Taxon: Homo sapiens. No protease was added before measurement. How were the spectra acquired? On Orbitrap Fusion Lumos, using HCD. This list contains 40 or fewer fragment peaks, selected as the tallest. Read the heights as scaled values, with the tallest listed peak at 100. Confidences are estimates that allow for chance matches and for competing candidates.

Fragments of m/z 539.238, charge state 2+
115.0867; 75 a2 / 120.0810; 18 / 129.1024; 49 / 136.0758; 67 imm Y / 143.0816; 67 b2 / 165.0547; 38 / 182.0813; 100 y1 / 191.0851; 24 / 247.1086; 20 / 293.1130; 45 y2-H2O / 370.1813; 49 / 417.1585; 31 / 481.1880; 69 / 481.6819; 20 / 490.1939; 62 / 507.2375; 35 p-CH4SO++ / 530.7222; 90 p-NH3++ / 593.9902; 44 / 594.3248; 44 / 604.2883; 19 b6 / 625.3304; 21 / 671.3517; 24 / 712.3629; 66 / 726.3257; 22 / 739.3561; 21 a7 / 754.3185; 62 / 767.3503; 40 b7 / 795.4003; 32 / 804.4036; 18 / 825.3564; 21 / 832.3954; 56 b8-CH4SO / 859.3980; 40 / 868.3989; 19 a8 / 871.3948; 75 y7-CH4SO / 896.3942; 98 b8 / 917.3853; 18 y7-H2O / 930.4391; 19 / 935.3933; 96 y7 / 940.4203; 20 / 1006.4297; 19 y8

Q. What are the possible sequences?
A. AAGTRM[Oxidation]YEY
Probability correct: 99%
Runners-up: none in contention

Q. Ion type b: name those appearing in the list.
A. b2, b6, b7 and b8.

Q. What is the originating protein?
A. Structural maintenance of chromosomes protein 2 (SMC2, O95347), residues 168 to 176.

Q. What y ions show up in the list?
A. y1, y7 and y8.

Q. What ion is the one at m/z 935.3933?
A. Identity of m/z 935.3933: y7 - the last 7 residues (GTRMYEY), charge 1+.